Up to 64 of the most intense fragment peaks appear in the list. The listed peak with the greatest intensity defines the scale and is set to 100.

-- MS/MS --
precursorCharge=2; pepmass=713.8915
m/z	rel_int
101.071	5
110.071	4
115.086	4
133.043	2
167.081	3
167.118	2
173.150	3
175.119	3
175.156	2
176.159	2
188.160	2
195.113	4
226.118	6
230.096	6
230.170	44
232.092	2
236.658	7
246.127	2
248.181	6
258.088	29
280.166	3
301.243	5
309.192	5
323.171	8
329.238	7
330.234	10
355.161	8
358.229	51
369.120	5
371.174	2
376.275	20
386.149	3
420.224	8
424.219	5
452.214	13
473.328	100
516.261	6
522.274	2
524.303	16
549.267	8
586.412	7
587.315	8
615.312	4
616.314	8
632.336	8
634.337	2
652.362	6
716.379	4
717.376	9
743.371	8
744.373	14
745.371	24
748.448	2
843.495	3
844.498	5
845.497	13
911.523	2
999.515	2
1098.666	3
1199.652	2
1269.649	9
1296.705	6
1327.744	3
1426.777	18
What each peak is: immonium C(cam) (133.043); tag ion (230.170); y1 (376.275); b3 (516.261); y4 (748.448); y5 (911.523); parent (1426.777)
Hits:
* [+229.1629]-NGDYLC[+57.0215]VK[+229.1629] (probable)
Chemical formula: C57[13C]8H105N13[15N]2O18S
Calculated mass: 1425.7692 Da
Error: -0.5 ppm
Intensity explained: 16%
Backbone bonds with an ion: 3 of 7
Protein match: Eukaryotic translation initiation factor 3 subunit B (EIF3B, P55884)
Taxon: Homo sapiens
Observed mass: 1425.768 Da
Order taken from the database: N1-D3, L5-V7

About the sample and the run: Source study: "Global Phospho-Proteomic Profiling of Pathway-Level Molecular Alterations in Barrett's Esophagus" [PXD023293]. This one is from Homo sapiens. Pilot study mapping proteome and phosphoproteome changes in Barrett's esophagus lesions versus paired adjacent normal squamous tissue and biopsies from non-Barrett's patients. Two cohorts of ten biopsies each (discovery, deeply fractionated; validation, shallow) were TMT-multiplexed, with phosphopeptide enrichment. Recorded for this sample: material: esophageal biopsy; multiplexed: Barrett's esophagus, paired adjacent normal and non-Barrett's control biopsies. Digest: trypsin. Acquisition instrument: Q Exactive HF-X. Peaks come from MaxQuant's processed lists, in which most multiply charged fragments are given as 1+.